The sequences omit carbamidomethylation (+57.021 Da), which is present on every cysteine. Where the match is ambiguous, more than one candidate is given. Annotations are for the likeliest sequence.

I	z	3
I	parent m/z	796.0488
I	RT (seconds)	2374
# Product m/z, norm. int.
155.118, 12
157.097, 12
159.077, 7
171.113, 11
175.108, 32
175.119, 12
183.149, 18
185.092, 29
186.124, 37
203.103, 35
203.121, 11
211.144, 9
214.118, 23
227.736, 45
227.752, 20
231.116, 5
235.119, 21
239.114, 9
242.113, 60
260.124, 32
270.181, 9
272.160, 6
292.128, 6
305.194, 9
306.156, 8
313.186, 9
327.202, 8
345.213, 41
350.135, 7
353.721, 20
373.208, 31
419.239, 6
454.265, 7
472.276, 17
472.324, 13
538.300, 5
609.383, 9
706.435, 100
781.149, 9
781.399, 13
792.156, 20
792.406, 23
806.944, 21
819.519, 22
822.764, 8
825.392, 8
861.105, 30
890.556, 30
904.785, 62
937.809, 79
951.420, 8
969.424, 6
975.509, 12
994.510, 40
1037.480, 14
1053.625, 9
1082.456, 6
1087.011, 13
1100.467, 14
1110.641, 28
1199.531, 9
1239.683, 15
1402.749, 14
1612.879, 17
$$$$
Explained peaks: 825.392 (y7), 1037.480 (y18++), 1087.011 (y19++ +V), 214.118 (b2 +NV), 313.186 (b3 +V), 186.124 (a2)
Assignment: NVVFIDMGHSAYQVSVCAFNK
How sure: 0.60
Next best: anything else, 0.40
Neutral mass: 2385.125 Da
Probable co-eluting peptide: TTGIVMDSGDGVTHTVPIYEGYALPHAILR (4+), giving 175.119 (y1), 203.103 (b2), 260.124 (b3), 373.208 (b4), 472.276 (b5), 472.324 (y4), 609.383 (y5), 706.435 (y6), 819.519 (y7), 890.556 (y8), 1053.625 (y9), 1110.641 (y10), 1239.683 (y11), 1402.749 (y12), 1612.879 (y14)

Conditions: The protease used was trypsin. The data were collected using HCD fragmentation.